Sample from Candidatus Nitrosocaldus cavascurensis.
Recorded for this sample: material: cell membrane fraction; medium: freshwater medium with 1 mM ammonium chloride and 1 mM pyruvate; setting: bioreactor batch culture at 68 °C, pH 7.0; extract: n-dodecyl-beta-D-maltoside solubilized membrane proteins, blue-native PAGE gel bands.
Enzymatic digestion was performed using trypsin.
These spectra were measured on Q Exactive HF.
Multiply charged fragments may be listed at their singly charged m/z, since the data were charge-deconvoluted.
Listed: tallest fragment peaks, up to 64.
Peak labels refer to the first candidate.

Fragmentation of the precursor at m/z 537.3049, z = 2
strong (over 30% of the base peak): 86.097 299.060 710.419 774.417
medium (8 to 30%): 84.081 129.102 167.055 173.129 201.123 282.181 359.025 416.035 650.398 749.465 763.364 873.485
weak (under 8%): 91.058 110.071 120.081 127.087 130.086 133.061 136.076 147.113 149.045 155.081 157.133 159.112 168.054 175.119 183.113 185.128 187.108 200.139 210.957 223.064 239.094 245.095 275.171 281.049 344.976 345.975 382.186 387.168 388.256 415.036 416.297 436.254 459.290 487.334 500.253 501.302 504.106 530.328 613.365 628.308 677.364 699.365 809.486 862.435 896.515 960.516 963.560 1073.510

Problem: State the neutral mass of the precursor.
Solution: M = (m/z − 1.00728) × 2 = 1072.595 Da.

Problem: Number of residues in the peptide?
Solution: Length: 11 residues.

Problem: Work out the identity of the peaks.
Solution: {"y1 +K": 147.113, "y3 +GA": 275.171, "y4 +L": 388.256, "y5 +A": 459.290, "y6 +A": 530.328, "y7 +M[Oxidation]": 677.364, "y8 +P": 774.417, "y9 +V": 873.485, "y10 +S": 960.516, "b2 +IS": 201.123, "y1-H2O": 129.102, "y1-NH3": 130.086, "y2-H2O": 200.139, "y7-CH4SO": 613.365, "y8-CH4SO": 710.419, "y9-CH4SO": 809.486, "y10-CH4SO": 896.515, "b2-H2O": 183.113, "b3-H2O": 282.181, "a2": 173.129, "internal PM[Oxidation]AA": 387.168, "internal PM[Oxidation]AAL": 500.253, "immonium K-NH3": 84.081, "immonium L/I": 86.097}

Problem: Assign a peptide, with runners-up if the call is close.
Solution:
* ISVPM[Oxidation]AALGAK | confident, 99%